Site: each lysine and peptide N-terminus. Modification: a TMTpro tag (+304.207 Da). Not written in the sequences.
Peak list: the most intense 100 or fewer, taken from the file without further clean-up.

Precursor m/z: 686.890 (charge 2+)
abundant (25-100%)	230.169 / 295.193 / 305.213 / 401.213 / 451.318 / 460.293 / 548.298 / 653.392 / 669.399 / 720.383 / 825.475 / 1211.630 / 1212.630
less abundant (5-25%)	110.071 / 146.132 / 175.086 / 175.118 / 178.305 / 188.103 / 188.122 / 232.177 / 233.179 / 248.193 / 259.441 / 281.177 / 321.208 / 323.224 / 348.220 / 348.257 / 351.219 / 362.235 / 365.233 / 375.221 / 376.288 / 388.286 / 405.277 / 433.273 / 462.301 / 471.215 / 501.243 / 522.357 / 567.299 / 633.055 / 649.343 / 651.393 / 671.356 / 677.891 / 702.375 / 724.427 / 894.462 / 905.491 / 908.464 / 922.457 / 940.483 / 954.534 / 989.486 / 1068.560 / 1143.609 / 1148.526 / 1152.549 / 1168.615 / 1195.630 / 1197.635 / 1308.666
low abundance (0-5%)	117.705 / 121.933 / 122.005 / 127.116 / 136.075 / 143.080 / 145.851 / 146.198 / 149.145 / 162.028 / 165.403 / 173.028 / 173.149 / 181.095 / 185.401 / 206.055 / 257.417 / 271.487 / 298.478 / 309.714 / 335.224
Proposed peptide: GADTAW[Oxidation]K
ID confidence: 0.90
Molecular formula: C49[13C]14H99N11[15N]4O18 | Calculated monoisotopic mass: 1371.7644 Da | Backbone bonds with an ion: 6 of 6 | Source protein: Large ribosomal subunit protein mL62 (Mrpl58, Q8R035) | Residues: 54-60 | Taxon: Mus musculus | Neutral mass: 1371.765 Da | Order not shown by the fragments: none
Matched peaks:
451.318,y1
305.213,cleaved tag
548.298,b3
720.383,b5
825.475,y4
653.392,y2
922.457,b6
724.427,y3
362.235,b1
649.343,b4
433.273,b2
894.462,a6
702.375,b5-H2O
405.277,a2

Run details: Sample: Mus musculus. Recorded for this sample: strain: C57BL/6J; genotype: wild type; mixed in run: ages 6, 15, 24 and 30 months. Protein digestion was performed with trypsin. Measured on Orbitrap Fusion Lumos.